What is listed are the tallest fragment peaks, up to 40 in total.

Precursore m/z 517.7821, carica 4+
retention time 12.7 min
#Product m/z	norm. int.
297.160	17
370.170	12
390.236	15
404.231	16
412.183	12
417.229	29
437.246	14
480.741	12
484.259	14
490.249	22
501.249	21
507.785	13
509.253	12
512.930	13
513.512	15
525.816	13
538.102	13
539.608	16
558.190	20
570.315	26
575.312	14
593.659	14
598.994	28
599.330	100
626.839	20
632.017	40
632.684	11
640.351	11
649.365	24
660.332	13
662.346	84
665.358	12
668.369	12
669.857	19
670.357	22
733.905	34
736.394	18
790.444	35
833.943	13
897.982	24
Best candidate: SSVSQIKSYGQLKSGGSQVK, probability 0.90
Share of listed intensity explained: 36%
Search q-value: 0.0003
Order taken from the database: S4-I6, S8-L12, G15-K20
Marked peaks: y10-17^2 = 507.785 | y6 = 575.312 | y17^3 = 598.994 | y18^3 = 632.017 | y7 = 662.346 | y13^2 = 669.857 | y13^2 M+1 = 670.357 | y14^2 = 733.905 | y8 = 790.444 | y17^2 = 897.982

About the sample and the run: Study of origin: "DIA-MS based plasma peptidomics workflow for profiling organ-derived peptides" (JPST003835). Sampled organism(s): Mus musculus. Prep note: protease digestion skipped. The mass spectrometer used for acquisition was timsTOF HT.